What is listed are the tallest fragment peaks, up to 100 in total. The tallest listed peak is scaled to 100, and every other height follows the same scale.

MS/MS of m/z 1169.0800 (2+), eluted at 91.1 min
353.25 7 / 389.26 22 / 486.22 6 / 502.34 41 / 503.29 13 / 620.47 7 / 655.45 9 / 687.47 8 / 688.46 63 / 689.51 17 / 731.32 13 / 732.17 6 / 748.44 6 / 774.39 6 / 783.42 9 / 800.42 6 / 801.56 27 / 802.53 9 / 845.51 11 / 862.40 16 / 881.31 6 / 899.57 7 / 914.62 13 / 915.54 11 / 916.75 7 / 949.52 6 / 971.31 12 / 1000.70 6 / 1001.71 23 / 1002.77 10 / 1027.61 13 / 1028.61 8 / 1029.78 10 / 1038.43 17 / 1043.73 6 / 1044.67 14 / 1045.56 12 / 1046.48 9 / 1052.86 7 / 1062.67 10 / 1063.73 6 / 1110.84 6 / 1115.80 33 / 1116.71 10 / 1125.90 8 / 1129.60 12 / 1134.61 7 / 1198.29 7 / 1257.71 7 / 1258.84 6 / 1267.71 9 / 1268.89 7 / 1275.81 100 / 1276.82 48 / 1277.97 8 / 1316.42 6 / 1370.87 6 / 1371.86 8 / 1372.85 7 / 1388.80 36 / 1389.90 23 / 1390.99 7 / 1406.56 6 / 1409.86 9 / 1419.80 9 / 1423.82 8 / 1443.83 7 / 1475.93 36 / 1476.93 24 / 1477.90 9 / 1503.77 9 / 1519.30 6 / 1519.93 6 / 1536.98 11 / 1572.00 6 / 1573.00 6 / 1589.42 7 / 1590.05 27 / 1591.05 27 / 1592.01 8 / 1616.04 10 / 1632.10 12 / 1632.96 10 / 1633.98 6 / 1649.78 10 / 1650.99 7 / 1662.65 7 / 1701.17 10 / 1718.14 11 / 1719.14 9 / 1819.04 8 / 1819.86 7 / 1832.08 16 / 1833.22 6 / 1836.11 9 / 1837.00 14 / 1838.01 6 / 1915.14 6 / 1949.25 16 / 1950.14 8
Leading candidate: YVDQNQNSIC[Carbamidomethyl]NSLLWLLEK
Confidence in the match: firm, 99%
Modifications: carbamidomethylation on C10
Elemental formula: C103H161N27O33S
Calculated monoisotopic mass: 2336.1471 Da
Mass error: -0.7 ppm
Matched intensity: 68%
Cleavages seen: 14 of 18
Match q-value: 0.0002
Order taken from the database: Y1-V2, D3-Q4, L17-K19
Peak labels: y3 389.26, y4 502.34, y4+i 503.29, b5 620.47, y5 688.46, y5+i 689.51, b6-NH3 731.32, b6-NH3+i 732.17, b6 748.44, y6 801.56, y6+i 802.53, b7-NH3 845.51, b7 862.40, y7 914.62, b8 949.52, y8 1001.71, y8+i 1002.77, y17(2+) 1038.43, b9-H2O 1044.67, b9 1062.67, b9+i 1063.73, y9 1115.80, y9+i 1116.71, y10-H2O 1257.71, y10 1275.81, y10+i 1276.82, y11-H2O 1370.87, y11-NH3 1371.86, y11-NH3+i 1372.85, y11 1388.80, y11+i 1389.90, b12-NH3 1406.56, b12 1423.82, y12 1475.93, y12+i 1476.93, b13-NH3 1519.93, b13 1536.98, y13-H2O 1572.00, y13 1590.05, y13+i 1591.05, b14 1649.78, y14 1718.14, y14+i 1719.14, b15-NH3 1819.04, b15-NH3+i 1819.86, y15 1832.08, y15+i 1833.22, b15 1836.11, b16 1949.25, b16+i 1950.14

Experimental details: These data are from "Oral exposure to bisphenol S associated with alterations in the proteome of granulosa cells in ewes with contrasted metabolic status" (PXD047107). The specimen is from Ovis aries. Recorded for this sample: strain: Ile-de-France; material: granulosa cells from preovulatory follicles; fraction: gel band 1. Cleavage enzyme: trypsin. Recorded on LTQ Orbitrap Velos. Fragment masses are of low resolution, good to about 0.5 m/z.